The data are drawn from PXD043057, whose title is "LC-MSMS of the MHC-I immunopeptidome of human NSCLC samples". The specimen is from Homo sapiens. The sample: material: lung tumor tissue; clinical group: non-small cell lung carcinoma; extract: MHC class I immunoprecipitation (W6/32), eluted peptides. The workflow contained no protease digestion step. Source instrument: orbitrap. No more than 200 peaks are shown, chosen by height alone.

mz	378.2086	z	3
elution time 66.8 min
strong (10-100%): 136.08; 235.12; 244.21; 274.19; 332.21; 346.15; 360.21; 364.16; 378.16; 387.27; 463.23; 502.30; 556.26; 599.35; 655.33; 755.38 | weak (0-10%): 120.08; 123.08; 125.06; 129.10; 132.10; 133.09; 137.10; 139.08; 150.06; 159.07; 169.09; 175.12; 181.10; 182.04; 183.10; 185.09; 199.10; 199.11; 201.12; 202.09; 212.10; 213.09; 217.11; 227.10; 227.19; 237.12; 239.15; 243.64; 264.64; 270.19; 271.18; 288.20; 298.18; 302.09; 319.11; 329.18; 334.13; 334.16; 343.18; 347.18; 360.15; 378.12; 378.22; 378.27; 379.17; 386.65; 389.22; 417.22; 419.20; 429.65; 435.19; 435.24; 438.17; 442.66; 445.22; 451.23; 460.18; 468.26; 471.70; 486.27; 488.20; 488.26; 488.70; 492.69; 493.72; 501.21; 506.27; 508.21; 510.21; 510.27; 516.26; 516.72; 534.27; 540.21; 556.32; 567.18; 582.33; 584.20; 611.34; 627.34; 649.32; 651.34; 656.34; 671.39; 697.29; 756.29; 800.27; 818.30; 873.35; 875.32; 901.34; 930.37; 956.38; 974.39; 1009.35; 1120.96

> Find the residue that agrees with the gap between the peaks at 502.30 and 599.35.
The spacing comes out at 97.05. That corresponds to proline (P), residue mass 97.05.

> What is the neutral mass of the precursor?
Subtract 1.00728 from the m/z and multiply the result by 3: 1131.604 Da.

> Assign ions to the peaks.
132.10 y1 | 288.20 y2 | 387.27 y3 | 502.30 y4 | 599.35 y5 | 235.12 b2 | 364.16 b3 | 463.23 b4 | 534.27 b5 | 270.19 y2-H2O | 271.18 y2-NH3 | 582.33 y5-NH3 | 217.11 b2-H2O | 346.15 b3-H2O | 445.22 b4-H2O | 516.26 b5-H2O | 435.24 a4 | 506.27 a5 | 468.26 PDVR internal

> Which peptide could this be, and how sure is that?
  HPEVAPDVRL [99%]

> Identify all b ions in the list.
b2, b3, b4 and b5.

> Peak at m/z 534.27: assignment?
m/z: 534.27 | Ion: b5 | Description: the first 5 residues (HPEVA), charge 1+

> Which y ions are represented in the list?
y1, y2, y3, y4 and y5.